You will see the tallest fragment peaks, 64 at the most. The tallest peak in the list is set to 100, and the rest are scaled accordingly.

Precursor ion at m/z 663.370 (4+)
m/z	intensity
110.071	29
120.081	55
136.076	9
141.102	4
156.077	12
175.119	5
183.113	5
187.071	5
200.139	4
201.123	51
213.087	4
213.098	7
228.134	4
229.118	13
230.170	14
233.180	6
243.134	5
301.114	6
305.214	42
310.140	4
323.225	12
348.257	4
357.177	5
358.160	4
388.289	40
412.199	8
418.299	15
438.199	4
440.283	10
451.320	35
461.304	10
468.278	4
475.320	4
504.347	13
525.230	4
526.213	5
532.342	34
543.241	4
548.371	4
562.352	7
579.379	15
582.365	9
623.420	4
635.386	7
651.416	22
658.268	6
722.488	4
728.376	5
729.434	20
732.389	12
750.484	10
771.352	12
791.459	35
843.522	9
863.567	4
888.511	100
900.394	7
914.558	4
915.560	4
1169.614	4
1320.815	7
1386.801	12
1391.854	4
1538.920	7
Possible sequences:
- DLEGENIEIVFAK[TMTpro]PPDQK[TMTpro] 0.99
Mods: a TMTpro tag on K13 and a TMTpro tag on K18 | Calculated mass: 2649.4511 Da | Share of listed intensity explained: 59% | Backbone bonds with an ion: 12 of 17 | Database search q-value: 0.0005 | Precursor neutral mass: 2649.451 Da | Order not fixed by the main ion series: D1-L2, G4-N6, I9-V10, P15-D16
Assignments: 451.320 [y1], 579.379 [y2], 791.459 [y4], 888.511 [y5], 1320.815 [y6], 1391.854 [y7], 1538.920 [y8], 229.118 [b2], 358.160 [b3], 658.268 [b6], 771.352 [b7], 900.394 [b8], 562.352 [y2-17], 526.213 [b5-18], 201.123 [a2], 187.071 [internal-EG], 200.139 [internal-NI-28], 213.087 [internal-PD], 228.134 [internal-NI], 243.134 [internal-LE], 301.114 [internal-GEN], 310.140 [internal-PPD], 357.177 [internal-ENI], 438.199 [internal-PPDQ], 504.347 [internal-AK[TMTpro]], 651.416 [internal-FAK[TMTpro]], 750.484 [internal-VFAK[TMTpro]], 120.081 [immonium F], 305.214 [cleaved tag]

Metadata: The sample is from Rattus norvegicus. Young adult (8 weeks) and aged (70 weeks) rats received ethanol or water by gavage every other day ten times, then were tested for spatial memory and behavioral flexibility. Hippocampal proteomes and phosphoproteomes were compared between ethanol- and water-treated rats within each age group using TMTpro multiplexing, with one plex per age group fractionated into many runs. Sample details: material: hippocampus; time: young adult (8 weeks old at start); tmt mix: ethanol gavage and water gavage rats; fraction: 18. Digested with trypsin. The mass spectrometer was Q Exactive HF.